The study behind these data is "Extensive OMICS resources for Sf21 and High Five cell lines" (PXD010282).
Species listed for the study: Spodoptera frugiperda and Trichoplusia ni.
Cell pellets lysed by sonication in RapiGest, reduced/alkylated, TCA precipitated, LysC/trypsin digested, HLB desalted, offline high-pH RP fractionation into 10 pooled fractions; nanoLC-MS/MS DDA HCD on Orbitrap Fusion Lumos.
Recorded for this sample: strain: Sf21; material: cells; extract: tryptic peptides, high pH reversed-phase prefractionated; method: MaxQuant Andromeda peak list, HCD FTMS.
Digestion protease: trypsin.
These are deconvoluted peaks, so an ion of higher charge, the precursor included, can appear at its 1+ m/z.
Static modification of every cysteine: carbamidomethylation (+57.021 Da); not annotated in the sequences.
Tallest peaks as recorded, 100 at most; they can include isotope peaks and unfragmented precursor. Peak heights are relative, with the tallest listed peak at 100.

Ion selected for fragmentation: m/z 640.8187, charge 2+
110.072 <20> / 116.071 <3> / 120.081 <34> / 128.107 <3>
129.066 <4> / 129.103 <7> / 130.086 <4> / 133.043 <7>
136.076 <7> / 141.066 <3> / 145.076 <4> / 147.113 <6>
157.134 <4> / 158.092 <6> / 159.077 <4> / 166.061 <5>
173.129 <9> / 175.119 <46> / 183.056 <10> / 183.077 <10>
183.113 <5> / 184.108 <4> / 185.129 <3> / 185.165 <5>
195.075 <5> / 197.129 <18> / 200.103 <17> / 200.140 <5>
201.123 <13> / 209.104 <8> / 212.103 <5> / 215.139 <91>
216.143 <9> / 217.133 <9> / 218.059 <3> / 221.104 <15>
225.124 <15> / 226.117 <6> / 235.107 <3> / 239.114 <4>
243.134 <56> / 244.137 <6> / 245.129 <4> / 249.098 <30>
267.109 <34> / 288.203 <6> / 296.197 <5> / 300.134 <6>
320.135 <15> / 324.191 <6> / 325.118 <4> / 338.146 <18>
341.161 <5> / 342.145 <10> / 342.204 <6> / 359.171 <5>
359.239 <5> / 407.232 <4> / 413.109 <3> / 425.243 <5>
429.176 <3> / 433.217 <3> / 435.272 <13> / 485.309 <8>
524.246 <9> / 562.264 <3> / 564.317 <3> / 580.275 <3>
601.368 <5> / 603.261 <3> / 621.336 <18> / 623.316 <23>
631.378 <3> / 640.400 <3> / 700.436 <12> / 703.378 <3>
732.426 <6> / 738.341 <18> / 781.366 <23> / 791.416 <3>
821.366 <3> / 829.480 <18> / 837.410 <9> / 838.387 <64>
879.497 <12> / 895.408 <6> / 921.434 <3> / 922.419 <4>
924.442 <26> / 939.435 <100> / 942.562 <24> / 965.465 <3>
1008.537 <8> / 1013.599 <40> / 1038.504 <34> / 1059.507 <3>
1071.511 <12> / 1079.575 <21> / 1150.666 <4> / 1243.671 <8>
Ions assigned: 939.435 = y8, 215.139 = a2, 838.387 = y7, 243.134 = b2, 175.119 = y1, 120.081 = immonium F, 1038.504 = y9, 781.366 = y6, 621.336 = y5, 225.124 = b2-H2O, 201.123 = int(VT), 435.272 = y3, 173.129 = int(VT-CO), 216.143 = a2 isotope, 133.043 = immonium C(cam), 342.204 = b3, 288.203 = y2, 158.092 = y1-NH3, 244.137 = b2 isotope, 324.191 = b3-H2O, 425.243 = b4-H2O, 183.113 = int(VT-H2O), 159.077 = int(TG), 564.317 = y4, 141.066 = int(TG-H2O), 821.366 = y7-NH3, 218.059 = int(GC)
Match: ELVTGCGEFLR
Assignment confidence: 99%
PTMs: only the fixed ones | Elemental formula: C55H89N15O18S | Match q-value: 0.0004 | Species: Spodoptera frugiperda | Observed mass: 1279.623 Da | Stretches of unproven order: E1-L2